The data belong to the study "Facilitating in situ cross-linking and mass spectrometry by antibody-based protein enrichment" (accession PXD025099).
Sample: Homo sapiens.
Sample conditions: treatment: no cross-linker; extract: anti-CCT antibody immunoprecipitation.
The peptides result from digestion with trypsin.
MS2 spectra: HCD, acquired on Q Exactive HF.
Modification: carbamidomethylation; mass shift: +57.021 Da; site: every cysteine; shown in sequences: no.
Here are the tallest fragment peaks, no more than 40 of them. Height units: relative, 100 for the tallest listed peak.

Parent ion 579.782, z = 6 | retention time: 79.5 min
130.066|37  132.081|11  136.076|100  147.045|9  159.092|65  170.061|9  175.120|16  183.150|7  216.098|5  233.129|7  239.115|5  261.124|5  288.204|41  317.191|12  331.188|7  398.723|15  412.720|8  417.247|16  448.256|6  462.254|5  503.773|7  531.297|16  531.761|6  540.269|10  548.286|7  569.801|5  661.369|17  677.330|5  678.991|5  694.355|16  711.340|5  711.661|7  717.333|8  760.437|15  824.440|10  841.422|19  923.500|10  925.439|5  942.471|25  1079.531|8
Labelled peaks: 175.120 is y1 +R; 288.204 is y2 +L; 417.247 is y3 +E; 694.355 is y5 +YN; 841.422 is y6 +F; 942.471 is y7 +T; 1079.531 is y8 +H; 540.269 is y8^2+; 678.991 is y15^3+; 717.333 is y16^3+ +D; 261.124 is b2 +YP; 923.500 is b8; 462.254 is b8^2+; 569.801 is b10^2+ +TN; 677.330 is y5-NH3; 925.439 is y7-NH3; 531.761 is y8-NH3^2+; 503.773 is b9-H2O^2+; 233.129 is a2; 216.098 is int. TN; 239.115 is int. HT; 136.076 is imm(Y); 159.092 is imm(W)
Rank 1: YPIEHGIITNWDDM(ox)EKIWHHTFYNELR
Chance of being right: 95%
Modified residues: oxidation on M14
Theoretical neutral mass: 3472.6299 Da
Bond coverage: 12 of 26